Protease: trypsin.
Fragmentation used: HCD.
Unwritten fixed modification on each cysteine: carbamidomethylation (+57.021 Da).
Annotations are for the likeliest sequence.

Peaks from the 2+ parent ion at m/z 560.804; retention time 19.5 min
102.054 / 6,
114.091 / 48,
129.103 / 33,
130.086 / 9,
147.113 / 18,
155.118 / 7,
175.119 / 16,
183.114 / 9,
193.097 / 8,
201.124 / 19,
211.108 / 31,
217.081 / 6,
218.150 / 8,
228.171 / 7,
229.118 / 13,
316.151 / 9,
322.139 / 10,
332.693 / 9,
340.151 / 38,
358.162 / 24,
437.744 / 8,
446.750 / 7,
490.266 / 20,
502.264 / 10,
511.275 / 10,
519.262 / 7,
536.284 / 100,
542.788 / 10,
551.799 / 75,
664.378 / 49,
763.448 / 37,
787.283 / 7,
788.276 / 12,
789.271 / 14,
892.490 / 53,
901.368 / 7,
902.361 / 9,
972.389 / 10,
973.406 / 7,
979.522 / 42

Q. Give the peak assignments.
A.
- 175.119: y1
- 536.284: y4
- 664.378: y5
- 332.693: y5(2+)
- 763.448: y6
- 892.490: y7
- 446.750: y7(2+)
- 979.522: y8
- 490.266: y8(2+)
- 229.118: b2
- 358.162: b3
- 519.262: y4-NH3
- 437.744: y7-H2O(2+)
- 211.108: b2-H2O
- 340.151: b3-H2O
- 114.091: a1
- 201.124: a2
- 551.799: p-H2O(2+)
- 217.081: internal SE
- 228.171: internal VK
- 316.151: internal SEV
- 102.054: immonium E

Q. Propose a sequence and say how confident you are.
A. [Acetyl]-VSEVKPTYR, probability 0.99

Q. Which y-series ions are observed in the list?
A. y1, y4, y5, y6, y7 and y8.

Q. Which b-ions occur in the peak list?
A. b2 and b3.